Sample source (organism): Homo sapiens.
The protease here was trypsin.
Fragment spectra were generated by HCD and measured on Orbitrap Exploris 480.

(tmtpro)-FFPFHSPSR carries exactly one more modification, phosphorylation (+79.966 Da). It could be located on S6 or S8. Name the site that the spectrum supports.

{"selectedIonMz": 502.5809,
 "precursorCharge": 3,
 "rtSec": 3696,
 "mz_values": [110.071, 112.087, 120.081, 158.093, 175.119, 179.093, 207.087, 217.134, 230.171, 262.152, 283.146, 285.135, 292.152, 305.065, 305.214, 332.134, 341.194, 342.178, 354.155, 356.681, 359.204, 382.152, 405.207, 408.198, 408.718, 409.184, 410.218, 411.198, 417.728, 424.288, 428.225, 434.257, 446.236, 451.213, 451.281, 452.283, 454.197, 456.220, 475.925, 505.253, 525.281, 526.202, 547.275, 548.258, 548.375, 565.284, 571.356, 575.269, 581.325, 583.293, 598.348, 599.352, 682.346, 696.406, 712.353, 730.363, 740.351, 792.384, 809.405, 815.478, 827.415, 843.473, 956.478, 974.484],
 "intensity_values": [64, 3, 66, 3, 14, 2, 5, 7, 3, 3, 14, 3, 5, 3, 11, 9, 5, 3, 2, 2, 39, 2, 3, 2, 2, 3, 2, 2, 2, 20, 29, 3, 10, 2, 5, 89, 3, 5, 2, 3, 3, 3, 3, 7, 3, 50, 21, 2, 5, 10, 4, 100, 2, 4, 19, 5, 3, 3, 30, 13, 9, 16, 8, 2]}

Assigned site S6: (tmtpro)-FFPFHS(ph)PSR. When tested against y2 at 262.152 and y3 at 359.204, the placement at S6 holds and the placement at S8 does not.

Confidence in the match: 99%
Assignments: 175.119 y1, 262.152 y2, 359.204 y3, 526.202 y4, 332.134 y5²⁺, 454.197 y7²⁺, 452.283 b1, 599.352 b2, 696.406 b3, 843.473 b4, 158.093 y1-NH3, 341.194 y3-H2O, 342.178 y3-NH3, 428.225 y4-H3PO4, 565.284 y5-H3PO4, 283.146 y5-H3PO4²⁺, 712.353 y6-H3PO4, 356.681 y6-H3PO4²⁺, 809.405 y7-H3PO4, 405.207 y7-H3PO4²⁺, 956.478 y8-H3PO4, 525.281 b6-H3PO4²⁺, 424.288 a1, 571.356 a2, 815.478 a4, 285.135 internal FH, 305.065 internal HS(ph), 110.071 immonium H, 112.087 immonium R-NH3, 120.081 immonium F, 305.214 intact tag